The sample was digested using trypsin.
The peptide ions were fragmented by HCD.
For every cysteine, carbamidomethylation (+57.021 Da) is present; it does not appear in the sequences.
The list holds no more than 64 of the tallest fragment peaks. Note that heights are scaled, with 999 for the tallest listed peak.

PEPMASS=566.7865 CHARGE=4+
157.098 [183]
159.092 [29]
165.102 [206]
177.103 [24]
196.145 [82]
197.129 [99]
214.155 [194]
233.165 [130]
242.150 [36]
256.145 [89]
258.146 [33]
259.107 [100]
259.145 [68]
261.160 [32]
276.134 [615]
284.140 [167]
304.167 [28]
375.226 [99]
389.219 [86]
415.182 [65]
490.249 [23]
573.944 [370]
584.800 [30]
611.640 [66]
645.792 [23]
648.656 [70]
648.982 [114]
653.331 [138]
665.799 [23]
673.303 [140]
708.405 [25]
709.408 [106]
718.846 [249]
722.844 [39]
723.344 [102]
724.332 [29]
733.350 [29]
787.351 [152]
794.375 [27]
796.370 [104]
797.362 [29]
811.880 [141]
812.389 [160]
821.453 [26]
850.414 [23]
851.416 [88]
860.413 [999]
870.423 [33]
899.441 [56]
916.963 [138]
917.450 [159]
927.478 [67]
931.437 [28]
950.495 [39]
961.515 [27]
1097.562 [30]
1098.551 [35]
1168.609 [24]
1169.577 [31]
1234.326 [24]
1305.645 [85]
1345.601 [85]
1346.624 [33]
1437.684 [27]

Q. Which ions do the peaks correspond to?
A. 375.226 y3+, 490.249 y4+, 733.350 y6+, 870.423 y7+, 1097.562 y9+, 1168.609 y10+, 584.800 y10++, 1305.645 y11+, 653.331 y11++, 718.846 y12++, 811.880 y13++, 860.413 y14++, 573.944 y14+++, 916.963 y15++, 611.640 y15+++, 157.098 b1+, 304.167 b2+, 258.146 y2-H2O+, 851.416 y14-H2O++, 214.155 internal QI-CO, 242.150 internal QI, 256.145 internal PW-CO, 276.134 internal FQ, 284.140 internal PW, 389.219 internal FQI, 415.182 internal PWM, 159.092 immonium W, 812.389 y13++ 13C

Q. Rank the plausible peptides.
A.
- (+43.01)-IFQIPWMHAARHGWDVEK 99%

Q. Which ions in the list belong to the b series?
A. b1 and b2.

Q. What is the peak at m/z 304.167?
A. At m/z 304.167: b2+, corresponding to the first 2 residues (IF), charge 1+.